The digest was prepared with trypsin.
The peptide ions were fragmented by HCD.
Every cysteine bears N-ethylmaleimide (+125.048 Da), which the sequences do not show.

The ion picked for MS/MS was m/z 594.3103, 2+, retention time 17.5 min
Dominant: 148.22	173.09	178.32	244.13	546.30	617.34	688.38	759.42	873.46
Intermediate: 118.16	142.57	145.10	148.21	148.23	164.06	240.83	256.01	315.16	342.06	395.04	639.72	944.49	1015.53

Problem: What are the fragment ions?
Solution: a2 = 145.10, b2 = 173.09, b3 = 244.13, b4 = 315.16, y6 = 546.30, y7 = 617.34, y8 = 688.38, y9 = 759.42, y10 = 873.46, y11 = 944.49, y12 = 1015.53

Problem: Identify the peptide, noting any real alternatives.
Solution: TAAANAAAGTAAAR
Assignment confidence: 99%

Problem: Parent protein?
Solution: G2/mitotic-specific cyclin CYB1 (AAT19DRAFT_9372, A0A2T0A219, Rhodotorula toruloides), residues 79 to 92; it is shared, with other genes numbering 2.